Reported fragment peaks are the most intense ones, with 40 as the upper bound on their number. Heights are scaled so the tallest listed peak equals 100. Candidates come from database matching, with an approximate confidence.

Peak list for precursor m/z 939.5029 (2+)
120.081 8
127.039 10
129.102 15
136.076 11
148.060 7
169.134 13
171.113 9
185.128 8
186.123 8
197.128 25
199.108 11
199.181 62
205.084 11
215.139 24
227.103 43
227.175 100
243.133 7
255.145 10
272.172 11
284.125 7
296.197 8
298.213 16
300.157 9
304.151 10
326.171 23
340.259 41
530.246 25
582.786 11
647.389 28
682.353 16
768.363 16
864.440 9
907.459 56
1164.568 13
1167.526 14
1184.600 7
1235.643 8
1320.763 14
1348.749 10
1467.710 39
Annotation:
- y(1), 148.060
- y(2), 205.084
- y(3), 304.151
- y(5), 530.246
- y(12), 1184.600
- y(15), 1467.710
- b(2), 227.175
- b(3), 340.259
- b(14), 1348.749
- a(2), 199.181
- a(14), 1320.763
- int GL, 171.113
- int LA, 185.128
- int PE-CO, 199.108
- int PE, 227.103
- int PGE, 284.125
- int ILA, 298.213
- int PEV, 326.171
Best candidate: IILAPGEGVRGDGLPEVGE
Confidence in the match: 90%
Molecular formula: C82H136N22O28 | Mass error: +1.0 ppm | Intensity explained: 57% | Backbone bonds with an ion: 8 of 18 | Observed mass: 1876.991 Da

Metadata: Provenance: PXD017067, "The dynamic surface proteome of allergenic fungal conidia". Sample details: organism: Alternaria alternata; material: resting conidia. The peptides result from digestion with trypsin. Data acquired on Q Exactive.